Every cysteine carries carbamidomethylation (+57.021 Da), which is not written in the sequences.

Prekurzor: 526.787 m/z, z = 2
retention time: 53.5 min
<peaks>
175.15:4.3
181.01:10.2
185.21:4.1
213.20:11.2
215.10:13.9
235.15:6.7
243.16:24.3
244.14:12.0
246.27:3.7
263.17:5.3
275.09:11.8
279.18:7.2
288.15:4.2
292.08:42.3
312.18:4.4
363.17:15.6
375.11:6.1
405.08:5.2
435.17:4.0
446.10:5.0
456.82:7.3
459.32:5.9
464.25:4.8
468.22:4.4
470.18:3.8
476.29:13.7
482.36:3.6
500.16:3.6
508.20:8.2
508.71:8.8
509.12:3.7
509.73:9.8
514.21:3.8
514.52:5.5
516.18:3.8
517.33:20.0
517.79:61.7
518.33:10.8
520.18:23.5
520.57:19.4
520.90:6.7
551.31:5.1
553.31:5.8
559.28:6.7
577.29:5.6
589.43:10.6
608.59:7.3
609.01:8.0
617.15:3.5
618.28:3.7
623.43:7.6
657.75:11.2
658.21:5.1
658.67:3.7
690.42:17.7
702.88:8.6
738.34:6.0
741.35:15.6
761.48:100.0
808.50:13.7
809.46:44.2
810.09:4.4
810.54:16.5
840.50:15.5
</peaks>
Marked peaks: y1+ (175.15); y2+ (288.15); y4+ (476.29); y5+ (589.43); y6+ (690.42); y7+ (761.48); b2+ (292.08); b3+ (363.17); b4+ (464.25); b5+ (577.29); y4-NH3+ (459.32); b2-NH3+ (275.09); b5-H2O+ (559.28); prec-H2O++ (517.79)
Proposed peptides: {"YQATLTSIR": "99%"}
Modifications: none; Formula: C46H77N13O15; Monoisotopic mass: 1051.5662 Da; Explained intensity: 40%; Cleavages seen: 6 of 8; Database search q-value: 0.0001; Protein match: Magnesium transporter (AB1Y20_006718, A0AB34J1L0); Measured neutral mass: 1051.559 Da; Order not fixed by the main ion series: Y1-Q2, T6-S7

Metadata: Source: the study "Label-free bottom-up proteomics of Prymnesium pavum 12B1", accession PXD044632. Derived from Prymnesium parvum. Sample conditions: strain: 12B1; material: lyophilized cell pellet; extract: tryptic peptides (urea/SDS lysate). Peptides were produced with trypsin as the protease. The spectra come from Orbitrap Fusion, and fragmentation was by CID. Fragment masses are of low resolution, good to about 0.5 m/z.